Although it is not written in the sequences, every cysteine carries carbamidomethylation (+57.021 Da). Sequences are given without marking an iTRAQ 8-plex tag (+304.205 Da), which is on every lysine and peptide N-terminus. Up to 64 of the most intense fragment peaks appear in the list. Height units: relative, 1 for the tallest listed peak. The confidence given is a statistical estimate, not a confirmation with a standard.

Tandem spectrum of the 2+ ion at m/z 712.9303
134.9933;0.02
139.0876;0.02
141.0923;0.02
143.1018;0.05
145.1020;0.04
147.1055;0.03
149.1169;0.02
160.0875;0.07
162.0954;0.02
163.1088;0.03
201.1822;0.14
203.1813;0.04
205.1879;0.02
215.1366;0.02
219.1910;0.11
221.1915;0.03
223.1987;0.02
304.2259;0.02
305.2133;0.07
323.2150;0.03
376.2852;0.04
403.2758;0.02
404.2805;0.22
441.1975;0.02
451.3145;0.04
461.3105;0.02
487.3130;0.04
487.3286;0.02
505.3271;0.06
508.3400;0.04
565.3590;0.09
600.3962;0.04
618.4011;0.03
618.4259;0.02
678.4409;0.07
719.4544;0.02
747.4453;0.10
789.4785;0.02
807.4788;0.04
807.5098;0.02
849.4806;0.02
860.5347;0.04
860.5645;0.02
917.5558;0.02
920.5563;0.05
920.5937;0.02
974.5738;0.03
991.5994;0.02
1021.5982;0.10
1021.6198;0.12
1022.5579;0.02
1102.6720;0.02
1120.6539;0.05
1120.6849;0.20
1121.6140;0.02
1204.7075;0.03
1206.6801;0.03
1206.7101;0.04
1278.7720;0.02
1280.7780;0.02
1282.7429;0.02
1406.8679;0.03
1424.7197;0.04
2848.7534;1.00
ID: VTIQMPK
Estimated probability: 0.90
Modifications: only the fixed ones
Explained intensity: 20%
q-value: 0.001
Species: Mus musculus
Order not fixed by the main ion series: Q4-P6
Fragment annotation: 305.21 (intact tag), 376.29 (a1), 404.28 (b1), 451.31 (y1), 487.31 (b2-H2O), 505.33 (b2), 600.40 (b3-H2O), 618.40 (b3), 807.48 (y4), 920.56 (y5), 974.57 (b6), 1021.60 (y6)

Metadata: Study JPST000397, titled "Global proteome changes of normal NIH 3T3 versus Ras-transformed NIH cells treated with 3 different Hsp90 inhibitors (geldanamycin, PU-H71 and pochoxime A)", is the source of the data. Sample species: Mus musculus. Experimental condition: material: cultured fibroblast cells; time: 24 h treatment; medium: DMEM with 10% fetal bovine serum; mixed in run: normal NIH-3T3 and Ras-transformed NIH-3T3 cells treated with vehicle (DMSO), geldanamycin, PU-H71 or pochoxime A. Protease used: trypsin. Source instrument: TripleTOF 5600.